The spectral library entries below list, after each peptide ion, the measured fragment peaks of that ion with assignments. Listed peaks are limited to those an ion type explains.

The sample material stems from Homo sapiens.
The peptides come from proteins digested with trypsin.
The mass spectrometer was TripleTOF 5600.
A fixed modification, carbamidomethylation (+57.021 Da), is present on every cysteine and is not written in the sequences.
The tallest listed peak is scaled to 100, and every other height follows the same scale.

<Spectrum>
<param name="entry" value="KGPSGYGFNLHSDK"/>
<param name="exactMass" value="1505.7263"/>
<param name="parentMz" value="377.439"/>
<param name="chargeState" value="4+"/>
<mass>84.08 86.10 110.07 120.08 136.07 147.11 205.10 319.14 349.17 357.18 427.23 459.23 468.22 486.23 599.31 696.33 713.37 917.46</mass>
<h>35 53 24 51 100 17 15 12 23 17 63 96 19 46 17 19 36 13</h>
<assignment>"imm(K-NH3)" "imm(L/I)" "imm(H)" "imm(F)" "imm(Y)" "y1" "int(GF)" "int(GFN)" "y3" "y6++" "b5" "y8++" "y4-H2O" "y4" "y5" "y6-NH3" "y6" "y8"</assignment>
</Spectrum>
Confidence: high